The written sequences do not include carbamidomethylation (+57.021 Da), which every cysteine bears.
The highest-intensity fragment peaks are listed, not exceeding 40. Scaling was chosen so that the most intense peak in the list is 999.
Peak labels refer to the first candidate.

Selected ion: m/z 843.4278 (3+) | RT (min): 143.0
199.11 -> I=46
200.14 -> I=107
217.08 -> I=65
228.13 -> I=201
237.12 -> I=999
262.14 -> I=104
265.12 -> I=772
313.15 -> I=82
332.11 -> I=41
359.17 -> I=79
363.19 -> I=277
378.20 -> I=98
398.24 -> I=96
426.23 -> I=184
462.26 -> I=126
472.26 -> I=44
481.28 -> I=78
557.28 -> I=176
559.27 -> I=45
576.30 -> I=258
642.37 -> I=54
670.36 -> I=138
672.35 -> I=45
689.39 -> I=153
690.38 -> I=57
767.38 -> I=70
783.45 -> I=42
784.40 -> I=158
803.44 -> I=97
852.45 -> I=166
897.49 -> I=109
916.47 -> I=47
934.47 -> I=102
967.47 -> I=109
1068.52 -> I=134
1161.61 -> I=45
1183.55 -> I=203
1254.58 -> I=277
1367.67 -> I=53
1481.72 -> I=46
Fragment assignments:
- 262.14: y(2)
- 363.19: y(3)
- 462.26: y(4)
- 689.39: y(6)
- 852.45: y(7)
- 967.47: y(8)
- 1068.52: y(9)
- 1183.55: y(10)
- 1254.58: y(11)
- 1367.67: y(12)
- 1481.72: y(13)
- 265.12: b(2)
- 378.20: b(3)
- 576.30: b(5)
- 803.44: b(8)
- 934.47: b(9)
- 1161.61: b(11)
- 559.27: y(5)-NH3
- 916.47: b(9)-H2O
- 237.12: a(2)
- 199.11: internal-PT
- 200.14: internal-LN-CO
- 217.08: internal-DT
- 228.13: internal-LN
- 313.15: internal-PTGG
- 332.11: internal-DTD
- 359.17: internal-MLN
- 426.23: internal-PTGGL
- 557.28: internal-PTGGLM
Best candidate: TYLPTGGLMLNIADTDYLNVTDK (prob. 99%)
Modifications: none | Elemental formula: C112H178N26O38S | Error: +3.9 ppm | Protein match: Mitochondrial prohibitin complex protein 2 (phb-2, P50093) | Residues: 270-292 | Species: Caenorhabditis elegans | Measured neutral mass: 2527.262 Da | Stretches of unproven order: T1-Y2, P4-T5, G6-L8, L18-N19, D22-K23

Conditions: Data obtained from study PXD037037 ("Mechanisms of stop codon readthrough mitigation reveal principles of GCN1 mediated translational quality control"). The study's record names Caenorhabditis elegans and Homo sapiens. The protease here was trypsin. How were the spectra acquired? On Q Exactive HF, using HCD.